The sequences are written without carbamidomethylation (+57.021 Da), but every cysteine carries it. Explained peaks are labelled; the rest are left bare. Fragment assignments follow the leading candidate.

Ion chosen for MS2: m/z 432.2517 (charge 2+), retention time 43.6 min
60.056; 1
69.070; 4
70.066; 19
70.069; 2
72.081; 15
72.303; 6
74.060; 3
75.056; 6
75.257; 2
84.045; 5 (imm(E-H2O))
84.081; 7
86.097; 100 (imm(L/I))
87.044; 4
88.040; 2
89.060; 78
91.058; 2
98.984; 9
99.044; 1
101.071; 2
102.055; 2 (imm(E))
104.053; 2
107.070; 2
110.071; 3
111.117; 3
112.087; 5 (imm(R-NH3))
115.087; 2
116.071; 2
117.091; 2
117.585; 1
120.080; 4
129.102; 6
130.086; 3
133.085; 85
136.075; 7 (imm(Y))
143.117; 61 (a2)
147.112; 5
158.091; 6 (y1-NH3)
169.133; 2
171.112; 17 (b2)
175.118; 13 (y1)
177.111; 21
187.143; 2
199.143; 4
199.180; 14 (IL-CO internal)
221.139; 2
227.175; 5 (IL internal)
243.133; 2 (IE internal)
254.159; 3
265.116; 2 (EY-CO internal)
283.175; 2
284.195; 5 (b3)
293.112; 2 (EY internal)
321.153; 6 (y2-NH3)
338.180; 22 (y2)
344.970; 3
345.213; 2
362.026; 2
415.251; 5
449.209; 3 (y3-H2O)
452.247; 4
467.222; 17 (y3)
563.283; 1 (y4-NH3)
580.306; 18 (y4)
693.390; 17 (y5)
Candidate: GILIEYR
Match probability: 0.99
Mods: none; Calculated monoisotopic mass: 862.4913 Da; Precursor mass error: -2.8 ppm; Bond coverage: 5 of 6; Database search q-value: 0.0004; Source protein: Uncharacterized protein (NITMOv2_4842, A0A0K2GJS9); Residues: 44-50; Protein's organism: Nitrospira moscoviensis; Precursor neutral mass: 862.489 Da

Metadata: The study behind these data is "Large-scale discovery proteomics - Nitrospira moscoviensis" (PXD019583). The sample analysed here came from Nitrospira moscoviensis. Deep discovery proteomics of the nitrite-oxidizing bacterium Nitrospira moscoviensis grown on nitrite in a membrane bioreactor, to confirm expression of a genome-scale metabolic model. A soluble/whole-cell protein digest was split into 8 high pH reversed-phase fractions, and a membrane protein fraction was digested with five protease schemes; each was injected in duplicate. Digestion protease: trypsin. MS/MS acquired on Q Exactive.